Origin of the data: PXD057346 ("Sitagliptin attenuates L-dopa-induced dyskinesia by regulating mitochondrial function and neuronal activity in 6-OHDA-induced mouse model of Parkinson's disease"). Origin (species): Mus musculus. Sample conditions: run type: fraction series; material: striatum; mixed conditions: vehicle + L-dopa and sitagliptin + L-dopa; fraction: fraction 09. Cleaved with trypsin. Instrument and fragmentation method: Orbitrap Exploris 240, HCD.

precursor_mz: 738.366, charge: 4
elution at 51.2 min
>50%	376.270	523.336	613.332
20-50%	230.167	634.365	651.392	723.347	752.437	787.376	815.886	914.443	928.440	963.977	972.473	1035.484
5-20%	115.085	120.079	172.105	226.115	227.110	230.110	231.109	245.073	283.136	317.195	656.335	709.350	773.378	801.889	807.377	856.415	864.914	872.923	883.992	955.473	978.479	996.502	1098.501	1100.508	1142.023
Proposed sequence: SRVVGNPFDSRTEQGPQVDETQFK(+229.16) (99%)
Mods: a TMT 6/10/11-plex tag on K24; Share of listed intensity explained: 77%; Bond coverage: 13 of 23; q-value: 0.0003; Protein match: Aldehyde dehydrogenase, mitochondrial (Aldh2, P47738); Location: 347-370; Species: Mus musculus; Neutral mass: 2949.435 Da
Peak assignments:
y(1) 376.270
y(2) 523.336
y(3) 651.392
y(4) 752.437
y(6) 996.502
b(3)^2+ 172.105
b(6) 613.332
b(9) 972.473
b(13)^2+ 723.347
b(14)^2+ 787.376
b(15)^2+ 815.886
b(17)^2+ 928.440
b(19)^2+ 1035.484
y(3)-17 634.365
b(2)-17 227.110
b(15)-17^2+ 807.377
b(21)-17^2+ 1142.023
internal PQ 226.115
internal TQ 230.110
internal DE 245.073
internal QGP 283.136
F immonium 120.079
cleaved tag 230.167